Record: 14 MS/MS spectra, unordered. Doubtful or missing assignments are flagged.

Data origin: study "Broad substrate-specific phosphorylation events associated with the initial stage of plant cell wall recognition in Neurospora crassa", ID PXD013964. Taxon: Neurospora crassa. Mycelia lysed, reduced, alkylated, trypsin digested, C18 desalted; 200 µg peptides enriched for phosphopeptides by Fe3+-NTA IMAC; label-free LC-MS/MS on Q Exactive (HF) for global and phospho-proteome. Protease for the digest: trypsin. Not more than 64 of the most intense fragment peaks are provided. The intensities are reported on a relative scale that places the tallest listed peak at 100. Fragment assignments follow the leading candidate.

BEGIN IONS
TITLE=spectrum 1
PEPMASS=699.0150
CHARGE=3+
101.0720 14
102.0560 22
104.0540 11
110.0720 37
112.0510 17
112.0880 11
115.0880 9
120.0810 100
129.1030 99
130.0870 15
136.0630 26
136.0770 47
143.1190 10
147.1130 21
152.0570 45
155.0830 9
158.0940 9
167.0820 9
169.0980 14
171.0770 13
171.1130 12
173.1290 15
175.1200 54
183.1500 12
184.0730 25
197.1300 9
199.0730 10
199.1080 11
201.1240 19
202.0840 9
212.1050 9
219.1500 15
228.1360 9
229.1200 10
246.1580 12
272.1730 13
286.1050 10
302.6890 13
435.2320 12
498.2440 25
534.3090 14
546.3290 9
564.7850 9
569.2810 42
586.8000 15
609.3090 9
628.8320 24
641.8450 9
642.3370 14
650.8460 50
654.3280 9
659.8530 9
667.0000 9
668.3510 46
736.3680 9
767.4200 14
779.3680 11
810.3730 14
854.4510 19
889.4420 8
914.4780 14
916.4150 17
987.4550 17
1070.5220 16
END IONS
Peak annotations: y1 175.12, y4 498.24, y5 569.28, y6 668.35, y7 767.42, y8 854.45, y10 1070.52, b5 609.31, b7 810.37, y1-NH3 158.09, b2-NH3 199.11, int VAG 228.14, imm(E) 102.06, imm(H) 110.07, imm(R-NH3) 112.09
Ranked matches:
1. KSS(ph)IISNLTSESVVAGHER via the M+1 peak	tentative
2. KS(ph)SIISNLTSESVVAGHER via the M+1 peak	doubtful
3. KSSIIS(ph)NLTSESVVAGHER via the M+1 peak	doubtful
4. KSSIISNLT(ph)SESVVAGHER via the M+1 peak	doubtful
The peaks do not settle the modification site.

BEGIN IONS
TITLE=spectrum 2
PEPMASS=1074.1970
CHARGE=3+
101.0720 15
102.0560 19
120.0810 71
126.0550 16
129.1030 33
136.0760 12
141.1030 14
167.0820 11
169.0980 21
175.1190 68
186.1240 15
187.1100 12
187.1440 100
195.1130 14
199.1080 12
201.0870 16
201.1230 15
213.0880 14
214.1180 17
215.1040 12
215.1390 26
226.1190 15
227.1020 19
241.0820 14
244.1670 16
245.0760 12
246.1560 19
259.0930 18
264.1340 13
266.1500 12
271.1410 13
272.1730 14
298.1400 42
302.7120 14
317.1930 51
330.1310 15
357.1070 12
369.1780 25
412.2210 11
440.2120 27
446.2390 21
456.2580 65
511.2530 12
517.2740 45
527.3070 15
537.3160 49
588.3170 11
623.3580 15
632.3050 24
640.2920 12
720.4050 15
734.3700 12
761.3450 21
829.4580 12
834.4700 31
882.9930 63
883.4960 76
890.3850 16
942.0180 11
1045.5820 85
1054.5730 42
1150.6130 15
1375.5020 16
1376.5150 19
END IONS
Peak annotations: y1 175.12, y4 456.26, y11 1045.58, y17^2 834.47, y18^2 882.99, b2 215.14, y6-NH3 623.36, y7-NH3 720.41, b4-NH3 369.18, a2 187.14, a3 244.17, int APP 266.15, int NPDL 440.21, imm(F) 120.08, y18^2 13C 883.50
Ranked matches:
1. TLGNGTFNPDLGTS(ph)PPPVSNKPGPGPIAPPSR via the M+1 peak	tentative
2. TLGN(deam)GT(ph)FNPDLGTSPPPVSNKPGPGPIAPPSR	doubtful
3. TLGNGTFNPDLGT(ph)SPPPVSNKPGPGPIAPPSR via the M+1 peak	doubtful

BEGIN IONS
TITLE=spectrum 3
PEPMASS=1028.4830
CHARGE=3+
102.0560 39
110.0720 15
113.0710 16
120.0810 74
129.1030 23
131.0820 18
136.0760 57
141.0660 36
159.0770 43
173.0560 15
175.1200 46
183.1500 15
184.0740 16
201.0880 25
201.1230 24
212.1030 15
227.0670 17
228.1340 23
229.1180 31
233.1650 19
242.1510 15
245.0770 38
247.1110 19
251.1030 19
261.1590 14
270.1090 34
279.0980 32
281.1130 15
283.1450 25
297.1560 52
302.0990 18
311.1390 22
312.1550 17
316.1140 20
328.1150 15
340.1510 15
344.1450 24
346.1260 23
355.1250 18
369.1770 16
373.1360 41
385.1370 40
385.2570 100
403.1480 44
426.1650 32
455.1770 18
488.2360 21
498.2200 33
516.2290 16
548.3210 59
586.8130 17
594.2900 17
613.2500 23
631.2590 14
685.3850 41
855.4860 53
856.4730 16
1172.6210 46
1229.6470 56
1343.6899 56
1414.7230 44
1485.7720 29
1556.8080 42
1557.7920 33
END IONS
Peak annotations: y1 175.12, y3 385.26, y4 548.32, y5 685.39, y7 855.49, y10 1172.62, y10^2 586.81, y11 1229.65, y12 1343.69, y13 1414.72, y14 1485.77, y15 1556.81, b2 159.08, b4 403.15, b5 516.23, b6 631.26, b2-H2O 141.07, b3-H2O 270.11, b4-H2O 385.14, b5-H2O 498.22, b6-H2O 613.25, a2 131.08, a5 488.24, int GD 173.06, int EA 201.09, int DL-CO 201.12, int GPG 212.10, int ED-H2O 227.07, int DL 229.12, int FI-CO 233.17, int AVA 242.15, int ED 245.08, int DY-CO 251.10, int FI 261.16, int DY 279.10, int YF-CO 283.15, int GDE 302.10, int YF 311.14, int DEA 316.11, int TED-H2O 328.12, int DLD 344.15, int TED 346.13, int GDEA 373.14, int DYF 426.17, imm(E) 102.06, imm(H) 110.07, imm(F) 120.08, imm(Y) 136.08
Ranked matches:
1. GTEDLDYFIGDEAVAAANGPGYGLHYPIR via the M+2 peak	fairly confident

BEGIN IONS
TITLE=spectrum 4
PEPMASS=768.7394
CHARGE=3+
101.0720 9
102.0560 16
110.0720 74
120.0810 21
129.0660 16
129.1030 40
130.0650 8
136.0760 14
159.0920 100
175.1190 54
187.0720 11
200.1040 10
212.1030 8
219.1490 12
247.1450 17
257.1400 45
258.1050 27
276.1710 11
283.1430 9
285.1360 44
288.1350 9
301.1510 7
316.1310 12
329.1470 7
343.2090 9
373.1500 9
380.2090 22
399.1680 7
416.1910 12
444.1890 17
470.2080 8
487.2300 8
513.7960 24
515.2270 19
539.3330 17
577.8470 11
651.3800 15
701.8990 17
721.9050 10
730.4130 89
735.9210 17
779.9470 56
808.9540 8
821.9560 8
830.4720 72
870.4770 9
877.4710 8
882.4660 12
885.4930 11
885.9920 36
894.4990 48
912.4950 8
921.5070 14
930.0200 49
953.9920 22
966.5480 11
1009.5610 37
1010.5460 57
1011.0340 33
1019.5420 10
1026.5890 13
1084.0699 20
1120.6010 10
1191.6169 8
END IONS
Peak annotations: y1 175.12, y3 343.21, y5 539.33, y9 1026.59, y9^2 513.80, y10^2 577.85, y11^2 651.38, y12^2 701.90, y13^2 730.41, y14^2 779.95, y15^2 830.47, y16^2 894.50, y17^2 930.02, b2 129.07, b4 444.19, b5 515.23, y9-NH3 1009.56, y13-NH3^2 721.91, y15-NH3^2 821.96, y16-H2O^2 885.49, y16-NH3^2 885.99, y17-NH3^2 921.51, a2 101.07, a4 416.19, a5 487.23, int GE 187.07, int AQ 200.10, int FK 276.17, int AQT-H2O 283.14, int EW-CO 288.14, int AQT 301.15, int EW 316.13, int GEW 373.15, imm(E) 102.06, imm(F) 120.08, imm(Y) 136.08, imm(W) 159.09
Ranked matches:
1. AGEWAQTVGTFKPAYRPVPAR via the M+2 peak	confident

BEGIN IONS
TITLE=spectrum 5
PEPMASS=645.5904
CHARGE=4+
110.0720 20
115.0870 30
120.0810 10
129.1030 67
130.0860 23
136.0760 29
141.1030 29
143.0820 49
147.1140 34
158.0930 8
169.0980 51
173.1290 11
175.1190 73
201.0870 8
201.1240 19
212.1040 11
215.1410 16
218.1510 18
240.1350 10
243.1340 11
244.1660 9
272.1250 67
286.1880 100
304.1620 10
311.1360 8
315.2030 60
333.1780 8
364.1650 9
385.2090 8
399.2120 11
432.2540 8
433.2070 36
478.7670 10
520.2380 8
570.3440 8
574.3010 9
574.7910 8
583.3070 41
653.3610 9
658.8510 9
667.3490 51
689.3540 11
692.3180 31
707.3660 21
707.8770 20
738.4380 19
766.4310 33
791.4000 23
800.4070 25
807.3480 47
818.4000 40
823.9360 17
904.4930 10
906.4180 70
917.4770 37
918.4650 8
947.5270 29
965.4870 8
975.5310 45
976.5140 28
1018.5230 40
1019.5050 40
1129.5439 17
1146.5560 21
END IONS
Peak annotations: y1 175.12, y3 432.25, y5 689.35, y6 818.40, y7 917.48, y8 1018.52, y9 1146.56, y11^2 658.85, y12^2 707.37, b3 399.21, b7 766.43, b12^2 583.31, b14^2 667.35, y1-NH3 158.09, y2-NH3 286.19, y9-NH3 1129.54, b12-H2O^2 574.30, b12-NH3^2 574.79, b15-H2O^2 707.88, a7 738.44, int PAA 240.14
Ranked matches:
1. RQNKPAAPGSSAPAVQTVEQEEKR via the M+1 peak	confident

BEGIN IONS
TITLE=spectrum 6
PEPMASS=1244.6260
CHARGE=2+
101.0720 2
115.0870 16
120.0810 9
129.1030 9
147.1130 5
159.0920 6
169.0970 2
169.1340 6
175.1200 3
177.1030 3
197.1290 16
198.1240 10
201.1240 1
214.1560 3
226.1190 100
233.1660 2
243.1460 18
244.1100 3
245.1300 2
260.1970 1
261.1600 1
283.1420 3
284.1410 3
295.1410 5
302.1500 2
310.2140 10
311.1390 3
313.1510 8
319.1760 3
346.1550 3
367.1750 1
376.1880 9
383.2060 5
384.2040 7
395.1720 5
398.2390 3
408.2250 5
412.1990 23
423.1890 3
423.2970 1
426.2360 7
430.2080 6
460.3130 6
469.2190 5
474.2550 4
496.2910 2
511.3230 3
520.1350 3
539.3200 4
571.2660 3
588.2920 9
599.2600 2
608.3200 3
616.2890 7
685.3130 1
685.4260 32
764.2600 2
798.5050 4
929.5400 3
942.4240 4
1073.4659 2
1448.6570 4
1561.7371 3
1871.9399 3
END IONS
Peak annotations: y1 147.11, y2 260.20, y4 460.31, y6 685.43, y7 798.51, y8 929.54, b3 302.15, b4 430.21, b5 616.29, y1-H2O 129.10, b3-H2O 284.14, b4-H2O 412.20, b5-NH3 599.26, a2 177.10, a5 588.29, int PQS-H2O 295.14, int PVI 310.21, int PQS 313.15, int WPV 383.21, int PVII 423.30, int LPQS 426.24, int WPVI 496.29, int C(cam)DED 520.14, int PQSLI 539.32, int PQWPV 608.32, imm(Q) 101.07, imm(F) 120.08, imm(W) 159.09
Ranked matches:
1. GFPQWPVIIC(cam)DEDMLPQSLIK via the M+2 peak	confident

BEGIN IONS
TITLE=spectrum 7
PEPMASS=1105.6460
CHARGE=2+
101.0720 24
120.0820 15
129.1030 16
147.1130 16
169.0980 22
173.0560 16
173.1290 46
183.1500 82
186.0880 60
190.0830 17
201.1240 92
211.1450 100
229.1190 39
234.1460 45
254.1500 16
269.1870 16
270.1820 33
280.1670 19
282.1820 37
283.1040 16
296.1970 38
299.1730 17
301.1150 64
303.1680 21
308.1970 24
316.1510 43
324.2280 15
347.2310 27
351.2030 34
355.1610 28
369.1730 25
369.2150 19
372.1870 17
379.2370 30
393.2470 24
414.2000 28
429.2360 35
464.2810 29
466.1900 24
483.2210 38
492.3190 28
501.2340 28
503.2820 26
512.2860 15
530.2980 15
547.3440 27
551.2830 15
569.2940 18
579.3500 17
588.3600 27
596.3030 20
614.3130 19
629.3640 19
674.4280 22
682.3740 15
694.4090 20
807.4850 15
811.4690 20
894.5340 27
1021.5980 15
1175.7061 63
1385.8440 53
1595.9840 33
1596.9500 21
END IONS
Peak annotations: y1 147.11, y2 234.15, y3 347.23, y5 547.34, y6 694.41, y8 894.53, y11 1175.71, y11^2 588.36, y13 1385.84, y15 1595.98, b2 201.12, b4 429.24, b6 614.31, y1-H2O 129.10, y11-H2O^2 579.35, b3-H2O 296.20, b6-H2O 596.30, a2 173.13, int LPA 282.18, int DGQ 301.12, int PLP 308.20, int SLD 316.15, int LPL 324.23, int PALS 369.22, int PLPA 379.24, int LDGQ 414.20, int PLPAL 492.32, int PALSIF 629.36, imm(Q) 101.07, imm(F) 120.08
Ranked matches:
1. LSLDGQPLPLPALSIFSIISK via the M+1 peak	confident

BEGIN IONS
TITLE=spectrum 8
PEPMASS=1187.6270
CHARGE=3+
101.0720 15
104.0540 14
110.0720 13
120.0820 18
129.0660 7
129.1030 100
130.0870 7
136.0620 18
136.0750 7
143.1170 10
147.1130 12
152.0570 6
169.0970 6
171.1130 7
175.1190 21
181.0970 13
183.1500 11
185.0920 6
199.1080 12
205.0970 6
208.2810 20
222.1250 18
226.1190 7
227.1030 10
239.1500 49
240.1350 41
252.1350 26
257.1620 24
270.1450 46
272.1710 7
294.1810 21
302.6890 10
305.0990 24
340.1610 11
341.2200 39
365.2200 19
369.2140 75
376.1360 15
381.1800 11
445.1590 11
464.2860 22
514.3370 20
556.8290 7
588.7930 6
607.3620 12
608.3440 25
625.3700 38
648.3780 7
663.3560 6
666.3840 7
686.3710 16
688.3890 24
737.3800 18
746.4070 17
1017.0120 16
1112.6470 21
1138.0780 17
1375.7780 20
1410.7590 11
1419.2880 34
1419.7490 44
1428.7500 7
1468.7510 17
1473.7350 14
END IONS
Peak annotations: y1 147.11, y7 746.41, y10 1112.65, y10^2 556.83, y13^2 737.38, b2 257.16, b6 625.37, y1-H2O 129.10, y1-NH3 130.09, y13-H3PO4 1375.78, y13-H3PO4^2 688.39, b2-H2O 239.15, b2-NH3 240.14, b3-NH3^2 169.10, b6-H2O 607.36, b6-NH3 608.34, int PTA-H2O 252.14, int PTA 270.15, int VPP 294.18, int PNQ 340.16, int AVPP 365.22, int PTAV 369.21, int PPVAV 464.29, imm(Q) 101.07
Ranked matches:
1. KQPTAVPPVAVTTPNQEISQPPS(ph)PIRPITNSSK via the M+1 peak	doubtful
2. KQPTAVPPVAVTTPN(deam)QEISQPPS(ph)PIRPITNSSK	doubtful
3. KQPTAVPPVAVTTPNQEISQ(deam)PPS(ph)PIRPITNSSK	doubtful
A deamidated peptide is hard to tell from a heavier isotope of the unmodified one.

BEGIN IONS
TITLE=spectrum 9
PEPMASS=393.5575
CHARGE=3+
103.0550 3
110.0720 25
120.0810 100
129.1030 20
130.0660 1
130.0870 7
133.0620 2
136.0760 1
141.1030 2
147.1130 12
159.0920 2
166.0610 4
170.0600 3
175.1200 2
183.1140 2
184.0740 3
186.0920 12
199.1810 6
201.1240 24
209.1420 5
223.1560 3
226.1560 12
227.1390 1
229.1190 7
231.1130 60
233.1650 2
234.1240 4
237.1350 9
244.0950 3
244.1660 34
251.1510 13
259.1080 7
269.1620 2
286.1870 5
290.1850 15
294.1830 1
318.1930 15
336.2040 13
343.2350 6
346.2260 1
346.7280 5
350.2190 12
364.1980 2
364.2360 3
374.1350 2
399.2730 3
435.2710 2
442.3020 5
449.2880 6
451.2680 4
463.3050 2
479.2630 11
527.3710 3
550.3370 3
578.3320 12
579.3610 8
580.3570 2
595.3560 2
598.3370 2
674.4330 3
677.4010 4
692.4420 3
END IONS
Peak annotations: y1 175.12, y3 451.27, y4 579.36, y4^2 290.19, y5 692.44, y5^2 346.73, b2 244.10, b6^2 364.20, imm(Y) 136.08
Ranked matches:
1. NEELIKYLR via the M+1 peak	tentative

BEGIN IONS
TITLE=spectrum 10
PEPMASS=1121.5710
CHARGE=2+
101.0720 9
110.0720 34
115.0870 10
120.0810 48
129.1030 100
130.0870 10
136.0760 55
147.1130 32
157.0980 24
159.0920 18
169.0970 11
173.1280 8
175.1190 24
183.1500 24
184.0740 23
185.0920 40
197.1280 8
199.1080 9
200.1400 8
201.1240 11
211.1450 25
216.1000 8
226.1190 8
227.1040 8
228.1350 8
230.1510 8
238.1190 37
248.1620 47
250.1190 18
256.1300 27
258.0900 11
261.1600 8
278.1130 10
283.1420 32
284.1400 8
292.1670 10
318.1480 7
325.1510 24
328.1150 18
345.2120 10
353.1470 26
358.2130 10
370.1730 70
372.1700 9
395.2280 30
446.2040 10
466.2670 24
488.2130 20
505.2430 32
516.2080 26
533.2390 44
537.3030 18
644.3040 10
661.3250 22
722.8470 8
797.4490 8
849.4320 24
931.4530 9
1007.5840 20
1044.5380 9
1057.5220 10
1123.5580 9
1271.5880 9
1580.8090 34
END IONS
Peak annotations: y1 147.11, y2 248.16, y3 395.23, y4 466.27, y5 537.30, y7 797.45, y9 1007.58, y14 1580.81, b2 185.09, b3 256.13, b4 370.17, b5 533.24, b6 661.33, b13^2 722.85, y1-H2O 129.10, y1-NH3 130.09, y2-H2O 230.15, b3-H2O 238.12, b4-NH3 353.15, b5-NH3 516.21, b6-NH3 644.30, a2 157.10, a3 228.14, a5 505.24, int PA 169.10, int PL-CO 183.15, int TP 199.11, int PL 211.15, int SQ 216.10, int NY-CO 250.12, int LF 261.16, int NY 278.11, int PAN 283.14, int YK 292.17, int PLF 358.21, int PANY 446.20, imm(Q) 101.07, imm(F) 120.08, imm(Y) 136.08
Ranked matches:
1. SPANYKPSQC(cam)TPLFLAAFTK via the M+1 peak	confident

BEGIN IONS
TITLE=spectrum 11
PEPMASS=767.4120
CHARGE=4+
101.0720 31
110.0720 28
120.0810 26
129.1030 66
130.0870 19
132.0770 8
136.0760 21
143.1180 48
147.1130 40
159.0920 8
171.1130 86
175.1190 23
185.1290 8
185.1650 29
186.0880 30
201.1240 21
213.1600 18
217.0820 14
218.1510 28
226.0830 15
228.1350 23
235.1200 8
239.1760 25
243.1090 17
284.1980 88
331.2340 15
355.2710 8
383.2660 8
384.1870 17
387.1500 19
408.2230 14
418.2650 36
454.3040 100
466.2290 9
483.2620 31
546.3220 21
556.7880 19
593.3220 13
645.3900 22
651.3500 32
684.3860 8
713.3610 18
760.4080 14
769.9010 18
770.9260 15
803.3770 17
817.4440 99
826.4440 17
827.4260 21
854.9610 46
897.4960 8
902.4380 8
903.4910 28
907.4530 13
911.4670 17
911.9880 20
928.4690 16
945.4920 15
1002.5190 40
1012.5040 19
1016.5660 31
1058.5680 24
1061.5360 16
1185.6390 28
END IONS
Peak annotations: y1 147.11, y2 218.15, y3 331.23, y4 418.27, y5 546.32, y6 645.39, y7 760.41, y8 817.44, y9 945.49, y10 1002.52, b2 171.11, b3 284.20, b4 383.27, b12 1185.64, b12^2 593.32, b17^2 826.44, b18^2 854.96, y1-H2O 129.10, y1-NH3 130.09, y2-NH3 201.12, y9-NH3 928.47, y11-H2O^2 556.79, y17-NH3^2 827.43, a2 143.12, a4 355.27, int AL 185.13, int LV-CO 185.17, int GQ 186.09, int LV 213.16, int LN 228.14, int HP 235.12, int NQ 243.11, imm(Q) 101.07, imm(H) 110.07
Ranked matches:
1. VALVGDAAHTIHPLAGQGLNQGQGDVQSLAK via the M+1 peak	fairly confident

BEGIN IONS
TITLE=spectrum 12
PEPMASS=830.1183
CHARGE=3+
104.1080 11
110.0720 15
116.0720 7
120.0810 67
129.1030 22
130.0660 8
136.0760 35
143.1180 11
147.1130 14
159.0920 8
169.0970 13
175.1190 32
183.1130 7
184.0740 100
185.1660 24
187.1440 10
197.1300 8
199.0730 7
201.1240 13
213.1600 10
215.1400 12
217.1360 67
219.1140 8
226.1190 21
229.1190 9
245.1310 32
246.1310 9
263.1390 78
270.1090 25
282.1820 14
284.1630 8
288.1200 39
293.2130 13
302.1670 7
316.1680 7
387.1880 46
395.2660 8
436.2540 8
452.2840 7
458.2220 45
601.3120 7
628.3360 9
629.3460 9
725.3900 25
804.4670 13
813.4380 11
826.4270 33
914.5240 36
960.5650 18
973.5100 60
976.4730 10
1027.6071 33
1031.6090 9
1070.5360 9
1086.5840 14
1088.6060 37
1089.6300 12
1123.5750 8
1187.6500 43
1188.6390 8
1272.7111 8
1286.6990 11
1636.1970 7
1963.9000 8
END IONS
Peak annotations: y1 175.12, y6 725.39, y7 826.43, y8 973.51, y9 1086.58, y10 1187.65, y11 1286.70, b2 245.13, b10-H2O 1070.54, a2 217.14, int PPQL 436.25, imm(F) 120.08
Ranked matches:
1. FPPQLSM(ox)LGTLVTIFTSSFTKR via the M+1 peak	fairly confident

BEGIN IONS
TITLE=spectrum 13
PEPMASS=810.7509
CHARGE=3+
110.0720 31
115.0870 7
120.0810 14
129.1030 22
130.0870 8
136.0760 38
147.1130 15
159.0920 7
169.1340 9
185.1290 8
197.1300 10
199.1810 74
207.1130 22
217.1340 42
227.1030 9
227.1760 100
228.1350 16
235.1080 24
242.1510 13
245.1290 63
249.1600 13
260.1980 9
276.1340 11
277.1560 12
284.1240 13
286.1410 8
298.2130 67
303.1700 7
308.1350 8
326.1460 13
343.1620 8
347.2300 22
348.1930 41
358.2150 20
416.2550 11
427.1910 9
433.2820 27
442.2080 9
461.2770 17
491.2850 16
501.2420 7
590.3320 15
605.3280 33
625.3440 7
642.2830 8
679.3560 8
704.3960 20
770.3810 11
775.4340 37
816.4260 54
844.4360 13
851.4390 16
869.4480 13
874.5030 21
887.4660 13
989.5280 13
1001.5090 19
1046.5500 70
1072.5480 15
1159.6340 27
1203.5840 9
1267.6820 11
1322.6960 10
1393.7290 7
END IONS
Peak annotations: y1 147.11, y2 260.20, y3 347.23, y5 590.33, y7 816.43, y8 887.47, y9 1001.51, y10 1072.55, y11 1203.58, b3 326.15, b4 427.19, b6 642.28, b7 770.38, b8 869.45, b12^2 679.36, y1-H2O 129.10, y1-NH3 130.09, b3-H2O 308.14, b8-H2O 851.44, int PEG 284.12, int PFI 358.22, imm(H) 110.07, imm(F) 120.08, imm(W) 159.09
Ranked matches:
1. TSHTTNKVPFIMANAPEGWSLK via the M+1 peak	confident

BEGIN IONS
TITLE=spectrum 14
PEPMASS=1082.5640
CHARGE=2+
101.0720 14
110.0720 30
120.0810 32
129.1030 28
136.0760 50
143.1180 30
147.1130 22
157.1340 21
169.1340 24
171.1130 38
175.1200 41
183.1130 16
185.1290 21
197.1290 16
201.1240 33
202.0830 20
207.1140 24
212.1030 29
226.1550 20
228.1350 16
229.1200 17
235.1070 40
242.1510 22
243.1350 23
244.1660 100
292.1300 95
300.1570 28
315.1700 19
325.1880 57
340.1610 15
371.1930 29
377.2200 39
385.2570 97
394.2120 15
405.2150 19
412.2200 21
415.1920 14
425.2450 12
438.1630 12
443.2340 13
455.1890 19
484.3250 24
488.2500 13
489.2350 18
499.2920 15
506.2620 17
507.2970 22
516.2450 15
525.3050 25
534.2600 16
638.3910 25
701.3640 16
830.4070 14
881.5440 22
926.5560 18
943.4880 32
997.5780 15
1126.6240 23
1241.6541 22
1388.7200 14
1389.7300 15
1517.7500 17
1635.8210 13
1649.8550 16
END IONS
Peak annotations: y1 175.12, y3 385.26, y4 484.33, y9 997.58, y10 1126.62, y11 1241.65, y12 1388.72, y13 1517.75, b2 185.13, b5 499.29, a2 157.13, a3 244.17, int LSN 315.17, int ATNQ 415.19, imm(Q) 101.07, imm(F) 120.08, y12 13C 1389.73
Ranked matches:
1. ALSNLFEFDEATNQVVPIR via the M+1 peak	confident